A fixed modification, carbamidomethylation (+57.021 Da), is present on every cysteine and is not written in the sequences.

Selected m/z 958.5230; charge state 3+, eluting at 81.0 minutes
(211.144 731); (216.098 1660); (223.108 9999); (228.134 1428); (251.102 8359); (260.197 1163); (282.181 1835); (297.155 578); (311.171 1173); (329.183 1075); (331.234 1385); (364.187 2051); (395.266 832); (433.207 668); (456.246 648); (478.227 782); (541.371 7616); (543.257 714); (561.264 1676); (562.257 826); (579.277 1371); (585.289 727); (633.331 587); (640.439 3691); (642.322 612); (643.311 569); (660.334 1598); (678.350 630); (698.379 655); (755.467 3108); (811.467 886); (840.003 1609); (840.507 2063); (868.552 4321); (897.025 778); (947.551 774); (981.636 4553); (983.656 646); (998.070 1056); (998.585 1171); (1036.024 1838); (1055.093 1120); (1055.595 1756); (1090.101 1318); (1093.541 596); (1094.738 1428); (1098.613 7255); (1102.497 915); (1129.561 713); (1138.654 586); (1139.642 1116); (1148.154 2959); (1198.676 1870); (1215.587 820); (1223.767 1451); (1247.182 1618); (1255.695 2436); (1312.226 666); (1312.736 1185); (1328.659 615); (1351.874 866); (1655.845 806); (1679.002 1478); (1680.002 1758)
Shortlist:
- SYLNTVSNTTNPTEKEIIIDVPLALK (99%)
Modifications: none
Elemental formula: C128H213N31O43
Mass error: +1.3 ppm
Precursor neutral mass: 2872.547 Da
Peaks accounted for:
(211.144 731) internal PL; (216.098 1660) internal NT; (223.108 9999) a2; (228.134 1428) internal LN; (251.102 8359) b2; (260.197 1163) y2; (282.181 1835) internal PLA; (297.155 578) none; (311.171 1173) internal LNT-H2O; (329.183 1075) internal LNT; (331.234 1385) y3; (364.187 2051) b3; (395.266 832) internal PLAL; (433.207 668) none; (456.246 648) internal PTEK; (478.227 782) b4; (541.371 7616) y5; (543.257 714) none; (561.264 1676) b5-H2O; (562.257 826) b5-NH3; (579.277 1371) b5; (585.289 727) internal PTEKE; (633.331 587) none; (640.439 3691) y6; (642.322 612) none; (643.311 569) none; (660.334 1598) b6-H2O; (678.350 630) b6; (698.379 655) none; (755.467 3108) y7; (811.467 886) none; (840.003 1609) y15++; (840.507 2063) y15++ iso1; (868.552 4321) y8; (897.025 778) y16++; (947.551 774) y17++; (981.636 4553) y9; (983.656 646) none; (998.070 1056) y18++; (998.585 1171) none; (1036.024 1838) none; (1055.093 1120) y19++; (1055.595 1756) y19++ iso1; (1090.101 1318) y20-NH3++; (1093.541 596) none; (1094.738 1428) none; (1098.613 7255) y20++; (1102.497 915) none; (1129.561 713) none; (1138.654 586) none; (1139.642 1116) y21-NH3++; (1148.154 2959) y21++; (1198.676 1870) y22++; (1215.587 820) none; (1223.767 1451) y11; (1247.182 1618) y23-NH3++; (1255.695 2436) y23++; (1312.226 666) y24++; (1312.736 1185) y24++ iso1; (1328.659 615) none; (1351.874 866) y12; (1655.845 806) none; (1679.002 1478) y15; (1680.002 1758) y15 iso1

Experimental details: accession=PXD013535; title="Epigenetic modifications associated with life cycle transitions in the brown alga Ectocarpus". Biological source: Ectocarpus siliculosus. Recorded for this sample: strain: Ec32; material: histones from isolated nuclei; extract: acid-extracted histones, SDS-PAGE gel band, protease digest. Digestion was done with trypsin. Spectra from Q Exactive HF-X, fragmentation method HCD.